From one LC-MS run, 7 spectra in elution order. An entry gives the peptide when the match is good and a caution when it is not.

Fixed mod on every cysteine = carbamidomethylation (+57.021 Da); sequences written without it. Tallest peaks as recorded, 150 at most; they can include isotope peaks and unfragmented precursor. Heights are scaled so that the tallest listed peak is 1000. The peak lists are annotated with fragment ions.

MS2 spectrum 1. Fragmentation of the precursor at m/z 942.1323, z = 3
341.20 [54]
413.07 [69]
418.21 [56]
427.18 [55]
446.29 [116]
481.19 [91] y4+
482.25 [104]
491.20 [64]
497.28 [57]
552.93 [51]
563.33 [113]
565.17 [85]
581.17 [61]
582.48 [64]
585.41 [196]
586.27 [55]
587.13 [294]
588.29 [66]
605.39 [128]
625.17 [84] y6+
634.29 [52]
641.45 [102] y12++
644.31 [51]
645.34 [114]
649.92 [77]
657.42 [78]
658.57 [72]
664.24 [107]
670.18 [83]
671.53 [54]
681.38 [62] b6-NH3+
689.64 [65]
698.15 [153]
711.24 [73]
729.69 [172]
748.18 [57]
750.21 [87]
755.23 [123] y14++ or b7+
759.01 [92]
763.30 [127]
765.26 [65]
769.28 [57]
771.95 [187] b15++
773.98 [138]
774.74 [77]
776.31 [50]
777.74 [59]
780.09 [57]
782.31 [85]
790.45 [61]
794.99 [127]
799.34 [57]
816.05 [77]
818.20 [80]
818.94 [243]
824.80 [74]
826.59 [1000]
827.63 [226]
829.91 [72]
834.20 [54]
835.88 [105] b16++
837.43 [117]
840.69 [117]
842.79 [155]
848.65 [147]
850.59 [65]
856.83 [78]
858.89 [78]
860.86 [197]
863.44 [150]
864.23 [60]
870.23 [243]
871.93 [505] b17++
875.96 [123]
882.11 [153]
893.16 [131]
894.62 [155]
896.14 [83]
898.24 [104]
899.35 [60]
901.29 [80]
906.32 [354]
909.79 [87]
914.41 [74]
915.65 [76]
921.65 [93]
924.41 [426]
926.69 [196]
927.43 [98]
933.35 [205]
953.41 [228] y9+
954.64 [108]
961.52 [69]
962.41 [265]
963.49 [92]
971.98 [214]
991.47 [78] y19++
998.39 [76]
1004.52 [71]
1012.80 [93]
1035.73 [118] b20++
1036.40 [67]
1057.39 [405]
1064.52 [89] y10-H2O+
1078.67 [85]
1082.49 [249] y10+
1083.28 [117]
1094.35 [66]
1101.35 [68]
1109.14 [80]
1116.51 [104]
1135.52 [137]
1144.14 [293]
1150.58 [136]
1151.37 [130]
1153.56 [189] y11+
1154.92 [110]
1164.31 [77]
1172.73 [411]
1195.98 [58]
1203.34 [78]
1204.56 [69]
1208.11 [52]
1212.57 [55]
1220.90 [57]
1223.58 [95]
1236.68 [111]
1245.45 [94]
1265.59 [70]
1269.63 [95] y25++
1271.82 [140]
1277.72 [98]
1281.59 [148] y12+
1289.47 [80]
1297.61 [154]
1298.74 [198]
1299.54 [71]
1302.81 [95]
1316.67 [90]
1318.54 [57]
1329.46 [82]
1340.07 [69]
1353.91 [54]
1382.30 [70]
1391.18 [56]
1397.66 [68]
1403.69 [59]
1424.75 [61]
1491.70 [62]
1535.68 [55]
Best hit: REGKQVGSGVTTDQVQAEAKESGPTTY with an M+1 precursor
Confidence: strong
Could also be: none close
Intensity explained: 14% | Order taken from the database: R1-E2, G3-S8, G9-V15, A19-K20, S22-G23, P24-Y27

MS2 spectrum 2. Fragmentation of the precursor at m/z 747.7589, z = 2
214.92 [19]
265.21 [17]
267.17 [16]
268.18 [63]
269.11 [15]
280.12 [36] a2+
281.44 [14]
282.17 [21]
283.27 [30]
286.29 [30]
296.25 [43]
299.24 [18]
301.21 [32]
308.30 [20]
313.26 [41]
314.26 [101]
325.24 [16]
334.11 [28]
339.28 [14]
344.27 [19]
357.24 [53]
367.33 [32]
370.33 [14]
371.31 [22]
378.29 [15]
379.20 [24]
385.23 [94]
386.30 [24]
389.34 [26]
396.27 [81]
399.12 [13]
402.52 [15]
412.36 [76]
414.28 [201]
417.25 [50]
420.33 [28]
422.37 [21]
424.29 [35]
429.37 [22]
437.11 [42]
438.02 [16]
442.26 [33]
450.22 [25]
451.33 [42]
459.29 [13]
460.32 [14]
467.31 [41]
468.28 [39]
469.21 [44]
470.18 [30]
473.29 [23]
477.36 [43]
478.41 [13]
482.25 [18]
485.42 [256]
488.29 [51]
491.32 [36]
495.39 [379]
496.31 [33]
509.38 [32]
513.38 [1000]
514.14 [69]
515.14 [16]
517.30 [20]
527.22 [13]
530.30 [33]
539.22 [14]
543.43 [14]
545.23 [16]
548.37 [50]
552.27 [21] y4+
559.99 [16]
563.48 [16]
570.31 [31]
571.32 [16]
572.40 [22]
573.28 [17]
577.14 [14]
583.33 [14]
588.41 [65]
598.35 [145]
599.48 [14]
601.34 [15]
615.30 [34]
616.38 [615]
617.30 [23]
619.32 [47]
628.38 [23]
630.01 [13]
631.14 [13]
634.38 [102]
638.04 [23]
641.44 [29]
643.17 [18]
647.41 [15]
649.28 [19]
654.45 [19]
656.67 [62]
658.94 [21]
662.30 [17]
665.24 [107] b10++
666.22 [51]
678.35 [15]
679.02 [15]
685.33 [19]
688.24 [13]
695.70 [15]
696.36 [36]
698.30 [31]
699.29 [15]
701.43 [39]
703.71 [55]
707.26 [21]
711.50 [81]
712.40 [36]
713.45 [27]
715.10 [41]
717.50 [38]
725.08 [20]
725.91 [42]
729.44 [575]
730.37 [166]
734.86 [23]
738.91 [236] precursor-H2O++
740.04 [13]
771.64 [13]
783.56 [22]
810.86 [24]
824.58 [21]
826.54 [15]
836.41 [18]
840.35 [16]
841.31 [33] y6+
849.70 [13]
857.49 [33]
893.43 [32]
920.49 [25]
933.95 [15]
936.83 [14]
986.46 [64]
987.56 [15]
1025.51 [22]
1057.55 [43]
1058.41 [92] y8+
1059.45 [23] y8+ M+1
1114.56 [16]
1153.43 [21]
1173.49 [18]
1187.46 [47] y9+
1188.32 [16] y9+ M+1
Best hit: CFEGCECDDRF
Confidence: weak
Could also be: none close

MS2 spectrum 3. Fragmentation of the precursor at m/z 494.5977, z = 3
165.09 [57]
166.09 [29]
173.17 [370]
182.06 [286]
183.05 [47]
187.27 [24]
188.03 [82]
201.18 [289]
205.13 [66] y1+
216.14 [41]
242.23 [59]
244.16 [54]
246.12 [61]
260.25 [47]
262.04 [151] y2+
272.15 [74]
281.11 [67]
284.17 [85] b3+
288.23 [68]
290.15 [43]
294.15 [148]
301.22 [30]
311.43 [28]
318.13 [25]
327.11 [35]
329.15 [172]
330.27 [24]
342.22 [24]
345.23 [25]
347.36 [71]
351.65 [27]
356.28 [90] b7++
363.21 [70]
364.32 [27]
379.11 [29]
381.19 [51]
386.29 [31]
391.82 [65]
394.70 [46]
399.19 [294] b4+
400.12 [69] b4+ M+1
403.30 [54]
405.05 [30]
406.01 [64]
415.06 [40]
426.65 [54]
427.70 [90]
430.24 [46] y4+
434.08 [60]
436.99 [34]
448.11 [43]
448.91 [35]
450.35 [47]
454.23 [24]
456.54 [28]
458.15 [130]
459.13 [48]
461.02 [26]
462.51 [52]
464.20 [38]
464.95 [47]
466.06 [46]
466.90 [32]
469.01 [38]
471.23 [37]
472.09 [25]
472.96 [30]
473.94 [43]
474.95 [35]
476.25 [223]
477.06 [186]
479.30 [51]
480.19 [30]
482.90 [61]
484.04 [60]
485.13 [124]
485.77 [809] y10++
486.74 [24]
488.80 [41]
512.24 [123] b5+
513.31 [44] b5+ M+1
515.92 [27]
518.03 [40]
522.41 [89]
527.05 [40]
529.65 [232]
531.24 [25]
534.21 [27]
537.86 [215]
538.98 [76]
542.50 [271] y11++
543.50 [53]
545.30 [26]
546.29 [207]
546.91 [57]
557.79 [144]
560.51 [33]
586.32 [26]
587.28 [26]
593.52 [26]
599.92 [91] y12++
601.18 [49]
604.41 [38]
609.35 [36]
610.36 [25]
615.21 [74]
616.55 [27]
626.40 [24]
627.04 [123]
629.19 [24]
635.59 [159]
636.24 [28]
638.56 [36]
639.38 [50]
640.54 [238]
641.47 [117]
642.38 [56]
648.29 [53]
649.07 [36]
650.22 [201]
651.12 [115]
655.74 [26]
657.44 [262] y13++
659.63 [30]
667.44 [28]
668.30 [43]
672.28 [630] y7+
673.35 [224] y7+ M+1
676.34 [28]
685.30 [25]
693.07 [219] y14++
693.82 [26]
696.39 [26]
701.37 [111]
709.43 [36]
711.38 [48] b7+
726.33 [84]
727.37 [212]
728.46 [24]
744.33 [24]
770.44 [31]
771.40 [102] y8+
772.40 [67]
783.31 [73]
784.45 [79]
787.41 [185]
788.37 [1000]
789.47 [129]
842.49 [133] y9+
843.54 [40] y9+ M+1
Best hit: PADDLKAVGGKPAGW
Confidence: very strong
Could also be: none close
Intensity explained: 28% | Species: Homo sapiens | Peptide ends: one end was not made by the enzyme | Order taken from the database: G9-K11, P12-A13

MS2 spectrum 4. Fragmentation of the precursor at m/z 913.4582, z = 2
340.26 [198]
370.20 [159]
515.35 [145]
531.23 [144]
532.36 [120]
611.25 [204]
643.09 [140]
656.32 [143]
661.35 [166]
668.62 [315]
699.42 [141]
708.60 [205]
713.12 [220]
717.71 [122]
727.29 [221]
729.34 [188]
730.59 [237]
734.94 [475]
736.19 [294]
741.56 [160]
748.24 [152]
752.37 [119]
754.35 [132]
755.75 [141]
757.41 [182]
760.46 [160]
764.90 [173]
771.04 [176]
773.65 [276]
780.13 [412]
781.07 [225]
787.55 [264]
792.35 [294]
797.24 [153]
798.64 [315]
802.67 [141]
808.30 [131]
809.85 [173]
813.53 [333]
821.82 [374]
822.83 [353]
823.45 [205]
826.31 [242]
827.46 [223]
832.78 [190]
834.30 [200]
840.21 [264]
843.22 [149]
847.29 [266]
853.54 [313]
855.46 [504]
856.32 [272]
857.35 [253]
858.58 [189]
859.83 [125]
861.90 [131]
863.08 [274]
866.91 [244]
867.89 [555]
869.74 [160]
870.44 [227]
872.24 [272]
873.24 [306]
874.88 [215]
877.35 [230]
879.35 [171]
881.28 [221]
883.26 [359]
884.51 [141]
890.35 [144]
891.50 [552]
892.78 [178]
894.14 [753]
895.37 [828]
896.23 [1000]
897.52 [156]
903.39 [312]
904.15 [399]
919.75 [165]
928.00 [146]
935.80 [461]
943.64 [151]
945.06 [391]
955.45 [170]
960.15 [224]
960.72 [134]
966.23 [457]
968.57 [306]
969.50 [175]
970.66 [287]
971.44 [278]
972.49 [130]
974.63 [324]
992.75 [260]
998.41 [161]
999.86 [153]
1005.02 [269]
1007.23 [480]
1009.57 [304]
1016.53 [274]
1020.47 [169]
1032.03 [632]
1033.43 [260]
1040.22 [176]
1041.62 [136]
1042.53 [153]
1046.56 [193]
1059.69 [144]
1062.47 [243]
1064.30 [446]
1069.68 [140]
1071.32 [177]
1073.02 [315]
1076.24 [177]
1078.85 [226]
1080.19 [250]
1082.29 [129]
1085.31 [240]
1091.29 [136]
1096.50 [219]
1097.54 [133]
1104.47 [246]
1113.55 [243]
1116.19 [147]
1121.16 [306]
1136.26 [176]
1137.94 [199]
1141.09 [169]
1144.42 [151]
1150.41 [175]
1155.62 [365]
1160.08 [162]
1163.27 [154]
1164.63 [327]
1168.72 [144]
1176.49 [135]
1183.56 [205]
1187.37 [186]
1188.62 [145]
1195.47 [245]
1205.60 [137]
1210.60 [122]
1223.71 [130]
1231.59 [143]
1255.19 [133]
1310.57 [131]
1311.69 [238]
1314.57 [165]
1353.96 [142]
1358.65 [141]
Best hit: no reliable match

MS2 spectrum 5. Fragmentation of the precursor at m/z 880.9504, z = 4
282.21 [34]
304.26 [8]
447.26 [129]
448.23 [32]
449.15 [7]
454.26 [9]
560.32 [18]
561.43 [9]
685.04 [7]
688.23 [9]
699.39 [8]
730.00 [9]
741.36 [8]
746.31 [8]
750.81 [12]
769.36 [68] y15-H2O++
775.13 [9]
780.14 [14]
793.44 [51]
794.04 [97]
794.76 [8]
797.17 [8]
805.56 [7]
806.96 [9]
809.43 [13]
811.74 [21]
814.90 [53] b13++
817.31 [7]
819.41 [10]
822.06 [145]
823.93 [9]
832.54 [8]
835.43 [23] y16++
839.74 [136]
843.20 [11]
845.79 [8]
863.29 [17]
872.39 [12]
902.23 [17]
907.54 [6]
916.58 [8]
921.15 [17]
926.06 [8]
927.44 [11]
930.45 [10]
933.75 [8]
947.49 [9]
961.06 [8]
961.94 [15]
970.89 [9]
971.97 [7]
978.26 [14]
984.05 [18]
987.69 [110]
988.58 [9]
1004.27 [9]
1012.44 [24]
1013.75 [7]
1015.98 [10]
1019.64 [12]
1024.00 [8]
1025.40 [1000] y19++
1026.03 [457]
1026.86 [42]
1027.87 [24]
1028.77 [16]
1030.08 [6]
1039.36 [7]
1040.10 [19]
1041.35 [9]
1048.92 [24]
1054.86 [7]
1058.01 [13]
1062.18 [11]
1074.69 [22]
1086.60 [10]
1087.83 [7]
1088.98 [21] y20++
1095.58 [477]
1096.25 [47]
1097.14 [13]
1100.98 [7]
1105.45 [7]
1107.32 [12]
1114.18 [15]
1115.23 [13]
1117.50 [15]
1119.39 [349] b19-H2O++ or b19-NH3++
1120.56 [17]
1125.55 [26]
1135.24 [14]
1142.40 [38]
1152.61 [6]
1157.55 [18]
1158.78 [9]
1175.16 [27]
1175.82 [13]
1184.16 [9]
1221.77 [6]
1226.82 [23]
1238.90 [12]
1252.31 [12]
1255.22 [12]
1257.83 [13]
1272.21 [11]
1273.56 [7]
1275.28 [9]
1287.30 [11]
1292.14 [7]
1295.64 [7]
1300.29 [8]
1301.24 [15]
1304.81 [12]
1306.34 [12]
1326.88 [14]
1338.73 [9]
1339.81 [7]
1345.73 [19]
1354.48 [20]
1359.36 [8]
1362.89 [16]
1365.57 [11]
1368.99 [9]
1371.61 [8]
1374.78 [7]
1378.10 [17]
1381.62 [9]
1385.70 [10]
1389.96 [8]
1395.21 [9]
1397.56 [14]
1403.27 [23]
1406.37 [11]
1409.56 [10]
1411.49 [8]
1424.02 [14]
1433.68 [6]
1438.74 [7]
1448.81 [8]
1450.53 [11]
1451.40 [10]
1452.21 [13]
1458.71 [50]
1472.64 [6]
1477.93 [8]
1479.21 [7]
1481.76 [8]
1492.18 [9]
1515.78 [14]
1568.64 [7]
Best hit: ERQRGYHKN[Deamidated]SSQRHSISAMPKNLNSPN[Deamidated]GVLL
Confidence: very weak
Could also be: ERQ[Deamidated]RGYHKNSSQRHSISAMPKNLNSPN[Deamidated]GVLL - very weak; ERQRGYHKNSSQRHSISAMPKN[Deamidated]LNSPN[Deamidated]GVLL - very weak; ERQRGYHKN[Deamidated]SSQRHSISAMPKN[Deamidated]LNSPNGVLL - very weak
The fragments leave the site open.

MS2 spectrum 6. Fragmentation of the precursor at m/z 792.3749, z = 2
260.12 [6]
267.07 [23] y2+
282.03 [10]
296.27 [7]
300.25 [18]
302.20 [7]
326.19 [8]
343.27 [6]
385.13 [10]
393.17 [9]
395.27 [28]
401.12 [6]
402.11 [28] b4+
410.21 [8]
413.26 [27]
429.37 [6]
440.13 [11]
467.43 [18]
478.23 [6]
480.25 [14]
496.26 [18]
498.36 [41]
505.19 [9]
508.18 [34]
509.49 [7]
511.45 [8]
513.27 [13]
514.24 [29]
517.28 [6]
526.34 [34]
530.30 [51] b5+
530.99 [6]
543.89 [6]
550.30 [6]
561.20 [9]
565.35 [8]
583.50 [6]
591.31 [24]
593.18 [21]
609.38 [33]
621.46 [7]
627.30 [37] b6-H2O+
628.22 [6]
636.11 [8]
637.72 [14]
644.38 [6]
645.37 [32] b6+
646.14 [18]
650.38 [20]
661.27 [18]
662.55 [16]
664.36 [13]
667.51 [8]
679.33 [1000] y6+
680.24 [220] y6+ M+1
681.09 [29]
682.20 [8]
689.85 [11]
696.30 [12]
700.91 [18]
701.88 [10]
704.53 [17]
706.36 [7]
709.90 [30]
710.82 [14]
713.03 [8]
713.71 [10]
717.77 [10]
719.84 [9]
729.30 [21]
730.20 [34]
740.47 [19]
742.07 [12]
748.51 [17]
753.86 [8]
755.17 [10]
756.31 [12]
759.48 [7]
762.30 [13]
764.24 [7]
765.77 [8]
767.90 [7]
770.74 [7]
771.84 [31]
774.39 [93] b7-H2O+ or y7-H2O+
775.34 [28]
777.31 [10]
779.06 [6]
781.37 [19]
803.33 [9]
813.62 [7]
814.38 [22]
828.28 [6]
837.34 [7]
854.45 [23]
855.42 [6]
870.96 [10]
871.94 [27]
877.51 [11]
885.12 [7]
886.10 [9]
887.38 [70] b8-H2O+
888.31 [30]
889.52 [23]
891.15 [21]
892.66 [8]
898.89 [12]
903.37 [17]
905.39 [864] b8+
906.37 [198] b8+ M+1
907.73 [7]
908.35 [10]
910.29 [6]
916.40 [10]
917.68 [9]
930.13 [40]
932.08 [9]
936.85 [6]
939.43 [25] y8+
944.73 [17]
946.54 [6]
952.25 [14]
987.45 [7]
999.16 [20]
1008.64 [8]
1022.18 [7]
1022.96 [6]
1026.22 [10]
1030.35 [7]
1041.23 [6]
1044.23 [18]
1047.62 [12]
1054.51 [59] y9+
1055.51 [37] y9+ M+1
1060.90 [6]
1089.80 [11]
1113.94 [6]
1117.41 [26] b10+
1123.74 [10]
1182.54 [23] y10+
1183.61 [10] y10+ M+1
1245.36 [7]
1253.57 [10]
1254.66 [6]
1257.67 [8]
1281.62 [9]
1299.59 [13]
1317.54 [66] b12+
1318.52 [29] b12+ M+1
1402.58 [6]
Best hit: GCLAQDFLPDSITF
Confidence: strong
Could also be: none close
Intensity explained: 63% | Peptide ends: one end was not made by the enzyme | Order taken from the database: G1-A4, F7-L8, P9-D10, S11-I12, T13-F14

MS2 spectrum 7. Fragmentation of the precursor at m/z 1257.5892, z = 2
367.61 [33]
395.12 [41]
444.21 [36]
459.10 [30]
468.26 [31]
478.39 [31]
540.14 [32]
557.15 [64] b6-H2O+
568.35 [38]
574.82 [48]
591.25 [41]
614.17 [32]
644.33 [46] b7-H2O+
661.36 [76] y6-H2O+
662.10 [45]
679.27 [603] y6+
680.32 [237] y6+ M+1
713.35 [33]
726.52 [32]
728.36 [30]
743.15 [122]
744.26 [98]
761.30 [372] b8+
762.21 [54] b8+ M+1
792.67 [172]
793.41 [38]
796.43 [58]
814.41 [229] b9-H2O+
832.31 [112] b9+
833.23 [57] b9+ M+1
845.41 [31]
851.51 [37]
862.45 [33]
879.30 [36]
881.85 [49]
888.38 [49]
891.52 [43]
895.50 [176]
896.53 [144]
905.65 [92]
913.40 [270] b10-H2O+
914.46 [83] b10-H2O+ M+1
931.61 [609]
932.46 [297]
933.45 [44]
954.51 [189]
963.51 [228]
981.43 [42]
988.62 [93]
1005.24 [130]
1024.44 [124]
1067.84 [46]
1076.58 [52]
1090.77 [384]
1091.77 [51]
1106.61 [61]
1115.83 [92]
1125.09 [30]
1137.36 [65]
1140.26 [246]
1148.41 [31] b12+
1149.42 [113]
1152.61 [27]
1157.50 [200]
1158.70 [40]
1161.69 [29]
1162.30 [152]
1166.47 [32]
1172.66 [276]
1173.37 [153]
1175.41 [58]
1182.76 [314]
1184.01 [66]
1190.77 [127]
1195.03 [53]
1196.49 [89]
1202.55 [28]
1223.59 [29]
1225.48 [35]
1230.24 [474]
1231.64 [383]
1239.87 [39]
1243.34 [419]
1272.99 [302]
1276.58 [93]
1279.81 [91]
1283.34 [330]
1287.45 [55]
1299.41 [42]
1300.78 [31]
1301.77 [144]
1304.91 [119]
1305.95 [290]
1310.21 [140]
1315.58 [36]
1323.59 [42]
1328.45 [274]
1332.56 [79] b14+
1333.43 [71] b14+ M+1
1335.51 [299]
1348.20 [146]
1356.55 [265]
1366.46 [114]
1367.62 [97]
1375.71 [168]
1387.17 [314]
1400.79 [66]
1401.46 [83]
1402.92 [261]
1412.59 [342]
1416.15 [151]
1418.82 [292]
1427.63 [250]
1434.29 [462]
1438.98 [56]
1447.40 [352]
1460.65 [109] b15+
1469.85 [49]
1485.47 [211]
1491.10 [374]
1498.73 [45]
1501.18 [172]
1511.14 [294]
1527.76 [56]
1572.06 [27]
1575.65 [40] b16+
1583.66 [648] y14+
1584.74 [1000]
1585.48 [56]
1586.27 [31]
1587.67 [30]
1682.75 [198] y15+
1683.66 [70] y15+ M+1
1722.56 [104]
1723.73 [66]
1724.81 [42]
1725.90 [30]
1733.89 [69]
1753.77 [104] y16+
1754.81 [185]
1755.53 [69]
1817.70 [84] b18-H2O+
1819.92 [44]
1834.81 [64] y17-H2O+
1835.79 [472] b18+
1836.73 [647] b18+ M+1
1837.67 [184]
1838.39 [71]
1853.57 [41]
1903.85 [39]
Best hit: SPSDTSSVAVGCLAQDFLPDSITF
Confidence: strong
Could also be: none close
Intensity explained: 22% | Species: Homo sapiens | Peptide ends: one end was not made by the enzyme | Order taken from the database: S1-V8, G11-C12, L13-A14, F17-L18, P19-F24

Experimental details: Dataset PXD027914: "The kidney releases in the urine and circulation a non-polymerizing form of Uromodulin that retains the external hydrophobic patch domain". The sample originates from Homo sapiens. Sample details: method: Orbitrap Fusion Lumos, chymotrypsin digest, CID. The protease here was chymotrypsin. Method used for fragmentation: CID. Fragment tolerance: 0.5 m/z.